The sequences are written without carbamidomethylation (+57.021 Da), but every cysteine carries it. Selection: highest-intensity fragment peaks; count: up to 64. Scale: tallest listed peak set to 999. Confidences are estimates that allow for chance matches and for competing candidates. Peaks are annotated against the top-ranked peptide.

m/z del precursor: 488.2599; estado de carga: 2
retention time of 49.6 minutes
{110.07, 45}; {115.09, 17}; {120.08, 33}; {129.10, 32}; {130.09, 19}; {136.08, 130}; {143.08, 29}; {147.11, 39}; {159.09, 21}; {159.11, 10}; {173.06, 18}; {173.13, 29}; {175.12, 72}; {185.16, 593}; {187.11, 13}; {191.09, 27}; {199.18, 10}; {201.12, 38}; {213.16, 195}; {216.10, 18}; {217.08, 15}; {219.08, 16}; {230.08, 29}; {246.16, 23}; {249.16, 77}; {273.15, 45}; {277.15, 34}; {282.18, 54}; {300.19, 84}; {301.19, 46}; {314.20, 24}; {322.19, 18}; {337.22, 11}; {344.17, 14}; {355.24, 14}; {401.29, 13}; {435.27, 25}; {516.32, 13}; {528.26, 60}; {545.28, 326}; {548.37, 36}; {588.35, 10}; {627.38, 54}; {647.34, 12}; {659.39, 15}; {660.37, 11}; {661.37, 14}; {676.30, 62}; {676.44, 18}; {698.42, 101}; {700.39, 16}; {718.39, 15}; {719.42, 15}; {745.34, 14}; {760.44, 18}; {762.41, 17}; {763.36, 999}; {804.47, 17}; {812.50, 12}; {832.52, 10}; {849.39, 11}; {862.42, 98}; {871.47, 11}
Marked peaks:
175.12,y(1)
545.28,y(4)
273.15,y(4)^2
763.36,y(6)
862.42,y(7)
213.16,b(2)
300.19,b(3)
344.17,y(2)-17
528.26,y(4)-17
745.34,y(6)-18
282.18,b(3)-18
185.16,a(2)
159.11,VS-28 internal
187.11,VS internal
191.09,SM-28 internal
219.08,SM internal
159.09,W immonium
Shortlist:
#1 LVSMPSWR: 0.99
Formula: C44H70N12O11S; Theoretical neutral mass: 974.5008 Da; Precursor mass error: +4.6 ppm; Matched intensity: 67%; Bonds covered: 5 of 7; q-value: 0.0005; From protein: Actin cross-linking family 7 (Macf1, A0A571BF93); Taxon: Mus musculus; Order not shown by the fragments: P5-W7

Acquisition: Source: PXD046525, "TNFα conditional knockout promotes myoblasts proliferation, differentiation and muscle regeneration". The sample comes from Mus musculus. The sample: material: primary myoblasts; genotype: floxed control (Tnf flox); time: 2 days differentiation; extract: nuclear protein fraction. Protease: trypsin. These are HCD spectra acquired on Orbitrap Exploris 480.